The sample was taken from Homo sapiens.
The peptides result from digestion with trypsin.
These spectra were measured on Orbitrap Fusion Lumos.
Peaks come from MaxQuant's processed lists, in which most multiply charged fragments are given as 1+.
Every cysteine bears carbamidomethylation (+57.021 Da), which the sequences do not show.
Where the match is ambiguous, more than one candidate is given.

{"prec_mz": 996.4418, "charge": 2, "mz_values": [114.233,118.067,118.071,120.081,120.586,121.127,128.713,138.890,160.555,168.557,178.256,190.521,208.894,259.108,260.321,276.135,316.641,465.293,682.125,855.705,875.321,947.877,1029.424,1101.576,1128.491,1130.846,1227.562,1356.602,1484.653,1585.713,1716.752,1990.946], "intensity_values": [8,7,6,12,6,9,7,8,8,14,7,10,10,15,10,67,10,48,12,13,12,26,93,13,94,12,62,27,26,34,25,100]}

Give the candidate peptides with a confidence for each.
- FQMTQEVVCDECPNVK(+8), probability 99%

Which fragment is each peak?
imm(F)	120.08
b2-NH3+	259.11
b2+	276.14
y4+	465.29
y8+	1029.42
y9+	1128.49
y10+	1227.56
y11+	1356.60
y12+	1484.65
y13+	1585.71
y14+	1716.75

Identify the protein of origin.
DnaJ homolog subfamily B member 11 (DNAJB11, Q9UBS4), residues 185 to 200.

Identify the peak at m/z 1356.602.
It is y11+ at m/z 1356.602: the last 11 residues (EVVCDECPNVK), charge 1+.